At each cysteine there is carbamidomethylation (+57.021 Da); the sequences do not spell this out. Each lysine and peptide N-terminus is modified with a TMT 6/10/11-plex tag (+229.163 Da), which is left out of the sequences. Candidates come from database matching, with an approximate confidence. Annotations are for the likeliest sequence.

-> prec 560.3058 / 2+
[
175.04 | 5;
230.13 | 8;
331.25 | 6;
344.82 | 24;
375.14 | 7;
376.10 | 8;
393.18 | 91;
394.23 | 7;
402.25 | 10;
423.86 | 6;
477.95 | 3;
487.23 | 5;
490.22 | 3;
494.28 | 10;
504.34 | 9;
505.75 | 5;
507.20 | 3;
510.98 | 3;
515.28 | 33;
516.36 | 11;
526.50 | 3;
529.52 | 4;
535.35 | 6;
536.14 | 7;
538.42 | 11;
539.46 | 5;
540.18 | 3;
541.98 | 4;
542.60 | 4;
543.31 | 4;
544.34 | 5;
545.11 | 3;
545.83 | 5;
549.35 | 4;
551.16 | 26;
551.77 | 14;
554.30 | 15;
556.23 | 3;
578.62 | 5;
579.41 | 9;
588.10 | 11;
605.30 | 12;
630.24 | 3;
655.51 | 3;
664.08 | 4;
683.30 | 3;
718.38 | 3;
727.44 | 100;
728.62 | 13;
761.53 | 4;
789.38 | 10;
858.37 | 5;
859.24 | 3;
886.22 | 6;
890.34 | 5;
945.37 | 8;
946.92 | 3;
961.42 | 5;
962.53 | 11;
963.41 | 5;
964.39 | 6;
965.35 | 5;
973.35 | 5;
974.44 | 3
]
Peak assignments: 175.04 -> y1; 331.25 -> b1; 375.14 -> y3-H2O; 376.10 -> y3-NH3; 393.18 -> y3; 394.23 -> y3 isotope; 402.25 -> b2; 490.22 -> y4-H2O; 515.28 -> b3; 516.36 -> b3 isotope; 551.16 -> parent-H2O++; 605.30 -> y5; 718.38 -> y6; 727.44 -> b5; 728.62 -> b5 isotope; 789.38 -> y7; 858.37 -> b6; 859.24 -> b6 isotope
Proposed sequence: TALPDMSR
Est. probability: 0.99
Chemical formula: C44[13C]4H83N12[15N]O15S | Calculated mass: 1118.5957 Da | Precursor neutral mass: 1118.597 Da | Stretches of unproven order: P4-D5

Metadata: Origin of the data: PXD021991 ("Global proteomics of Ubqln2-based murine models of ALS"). The study's record names Homo sapiens and Mus musculus. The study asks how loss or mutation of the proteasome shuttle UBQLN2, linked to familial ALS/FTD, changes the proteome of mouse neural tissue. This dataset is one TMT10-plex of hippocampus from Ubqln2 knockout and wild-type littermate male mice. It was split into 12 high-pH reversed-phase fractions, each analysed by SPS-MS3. Sample conditions: material: hippocampus; tmt channels: Ubqln2 knockout and wild type littermates mixed; method: TMT10-plex SPS-MS3, Orbitrap Fusion; fraction: 4. For digestion, trypsin was used. How were the ions fragmented? By CID. Low-resolution MS/MS; allow 0.5 m/z on fragment masses.